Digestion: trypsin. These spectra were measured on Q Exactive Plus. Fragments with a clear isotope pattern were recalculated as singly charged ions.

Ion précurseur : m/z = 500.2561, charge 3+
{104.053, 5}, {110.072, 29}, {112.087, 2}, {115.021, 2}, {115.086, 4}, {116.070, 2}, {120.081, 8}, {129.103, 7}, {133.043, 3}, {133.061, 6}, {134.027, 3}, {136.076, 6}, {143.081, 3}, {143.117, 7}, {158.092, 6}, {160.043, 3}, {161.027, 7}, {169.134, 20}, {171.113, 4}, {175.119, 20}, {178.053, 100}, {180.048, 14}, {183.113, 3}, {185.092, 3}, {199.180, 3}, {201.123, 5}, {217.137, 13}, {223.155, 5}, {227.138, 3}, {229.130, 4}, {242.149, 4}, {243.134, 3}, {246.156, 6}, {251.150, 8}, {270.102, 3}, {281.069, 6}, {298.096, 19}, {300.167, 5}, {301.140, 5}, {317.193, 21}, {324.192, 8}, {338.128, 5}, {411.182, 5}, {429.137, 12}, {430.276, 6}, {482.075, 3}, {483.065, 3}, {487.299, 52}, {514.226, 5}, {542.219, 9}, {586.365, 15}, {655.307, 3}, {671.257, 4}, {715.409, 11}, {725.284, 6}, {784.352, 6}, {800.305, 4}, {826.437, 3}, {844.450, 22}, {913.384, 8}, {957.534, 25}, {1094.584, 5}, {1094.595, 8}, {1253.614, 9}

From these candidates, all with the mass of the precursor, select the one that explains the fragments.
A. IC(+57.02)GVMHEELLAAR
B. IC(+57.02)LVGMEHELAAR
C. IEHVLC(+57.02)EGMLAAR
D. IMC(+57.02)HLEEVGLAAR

Option D.

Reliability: secure
Peak assignments:
ion	m/z
y1 +R	175.119
y2 +A	246.156
y3 +A	317.193
y4 +L	430.276
y5 +G	487.299
y6 +V	586.365
y7 +E	715.409
y8 +E	844.450
y9 +L	957.534
y10 +H	1094.595
b4	542.219
b5 +L	655.307
b6 +E	784.352
b7 +E	913.384
b11	1253.614
y1-NH3	158.092
y2-NH3	229.130
y3-NH3	300.167
y8-H2O	826.437
a2	217.137
a4	514.226
internal AA-CO	115.086
internal AA	143.081
internal GL-CO	143.117
internal GL	171.113
internal HL-CO	223.155
internal GLA	242.149
internal LE	243.134
internal HL	251.150
internal C(+57.02)H-CO	270.102
internal C(+57.02)H	298.096
internal C(+57.02)HL	411.182
internal MC(+57.02)H	429.137
M immonium	104.053
H immonium	110.072
R-NH3 immonium	112.087
C(cam) immonium	133.043